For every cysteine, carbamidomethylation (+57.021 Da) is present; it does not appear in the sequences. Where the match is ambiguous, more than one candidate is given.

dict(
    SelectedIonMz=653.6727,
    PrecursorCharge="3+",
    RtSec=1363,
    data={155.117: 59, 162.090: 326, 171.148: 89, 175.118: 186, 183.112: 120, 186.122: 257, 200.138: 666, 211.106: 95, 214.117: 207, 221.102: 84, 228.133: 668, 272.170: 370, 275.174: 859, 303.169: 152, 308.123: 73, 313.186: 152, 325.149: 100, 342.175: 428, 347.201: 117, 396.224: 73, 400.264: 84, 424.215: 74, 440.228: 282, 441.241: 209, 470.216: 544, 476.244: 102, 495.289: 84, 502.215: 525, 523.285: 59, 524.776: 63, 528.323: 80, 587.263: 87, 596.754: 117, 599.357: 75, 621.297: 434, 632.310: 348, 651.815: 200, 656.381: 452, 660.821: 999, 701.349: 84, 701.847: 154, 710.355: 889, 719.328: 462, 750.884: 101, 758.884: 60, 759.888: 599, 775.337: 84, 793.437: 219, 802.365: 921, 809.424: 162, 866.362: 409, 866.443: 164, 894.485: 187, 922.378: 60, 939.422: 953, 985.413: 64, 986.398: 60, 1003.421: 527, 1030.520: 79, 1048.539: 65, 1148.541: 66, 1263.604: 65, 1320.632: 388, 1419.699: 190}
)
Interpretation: NLNVVVGSEH[Oxidation]THGAQKPR (0.70)
Observed mass: 1957.996 Da
Fragment ions: 175.12 y1, 186.12 internal NV-28, 200.14 a2, 211.11 b2-17, 214.12 internal NV, 228.13 b2, 272.17 y2, 313.19 internal NVV, 325.15 b3-17, 342.18 b3, 400.26 y3, 424.22 b4-17, 441.24 b4, 523.29 b5-17, 528.32 y4, 599.36 y5, 632.31 y11^2, 651.82 y12-18^2, 656.38 y6, 660.82 y12^2, 701.35 y13-18^2, 701.85 y13-17^2, 710.36 y13^2, 750.88 y14-18^2, 759.89 y14^2, 793.44 y7, 809.42 y15^2, 866.44 y16^2, 894.49 y8, 1030.52 y9-17, 1263.60 y11, 1320.63 y12, 1419.70 y13

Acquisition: The sample derives from Flavobacterium johnsoniae UW101. Experimental condition: strain: UW101; material: soluble fraction; extract: SDS-PAGE gel bands, trypsin digest. Digestion was done with trypsin. Which instrument? Orbitrap Fusion Lumos.